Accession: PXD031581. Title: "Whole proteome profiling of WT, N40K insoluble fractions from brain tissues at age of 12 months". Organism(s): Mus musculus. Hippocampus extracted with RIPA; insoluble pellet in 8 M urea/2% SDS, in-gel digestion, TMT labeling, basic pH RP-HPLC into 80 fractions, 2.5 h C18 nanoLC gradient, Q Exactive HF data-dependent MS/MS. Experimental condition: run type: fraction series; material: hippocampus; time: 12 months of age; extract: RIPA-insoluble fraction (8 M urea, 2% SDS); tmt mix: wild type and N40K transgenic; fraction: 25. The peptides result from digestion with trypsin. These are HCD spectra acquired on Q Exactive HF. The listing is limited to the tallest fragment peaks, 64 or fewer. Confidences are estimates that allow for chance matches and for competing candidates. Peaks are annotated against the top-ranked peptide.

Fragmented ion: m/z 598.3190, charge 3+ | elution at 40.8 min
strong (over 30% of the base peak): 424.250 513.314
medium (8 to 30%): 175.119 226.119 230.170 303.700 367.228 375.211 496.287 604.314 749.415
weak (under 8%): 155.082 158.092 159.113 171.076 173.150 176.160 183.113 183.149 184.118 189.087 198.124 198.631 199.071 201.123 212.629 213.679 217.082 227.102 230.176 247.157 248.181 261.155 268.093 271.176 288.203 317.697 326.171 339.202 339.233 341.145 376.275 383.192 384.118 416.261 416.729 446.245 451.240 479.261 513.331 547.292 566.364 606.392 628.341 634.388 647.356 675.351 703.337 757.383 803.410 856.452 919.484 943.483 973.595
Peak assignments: 175.119 is y1 +R; 288.203 is y2 +L; 416.261 is y3 +Q; 513.314 is y4 +P; 628.341 is y5 +D; 757.383 is y6 +E; 856.452 is y7 +V; 943.483 is y8 +S; 367.228 is b1 +(tmt)-H; 184.118 is b1++; 424.250 is b2 +G; 212.629 is b2++; 261.155 is b3++ +P; 634.388 is b4 +L; 317.697 is b4++; 749.415 is b5 +D; 375.211 is b5++; 158.092 is y1-NH3; 271.176 is y2-NH3; 496.287 is y4-NH3; 416.729 is b6-H2O++; 919.484 is b7-H2O; 339.233 is a1; 606.392 is a4; 155.082 is GP internal; 171.076 is TS-H2O internal; 189.087 is TS internal; 198.124 is PQ-CO internal; 199.071 is DT-H2O internal; 217.082 is DT internal; 226.119 is PQ internal; 326.171 is PLD internal; 339.202 is PQL internal; 341.145 is DPQ internal; 383.192 is GPLD internal; 230.170 is whole tag
Top candidate: (tmt)-HGPLDTSVEDPQLR, 99%
Chemical formula: C74[13C]4H126N21[15N]O26 | Theoretical neutral mass: 1791.9318 Da | Bonds covered: 13 of 13 | From protein: Arf-GAP with GTPase, ANK repeat and PH domain-containing protein 2 (Agap2, Q3UHD9) | Protein positions: 1073-1086 | Measured neutral mass: 1791.935 Da | Residues whose order the peaks leave open: none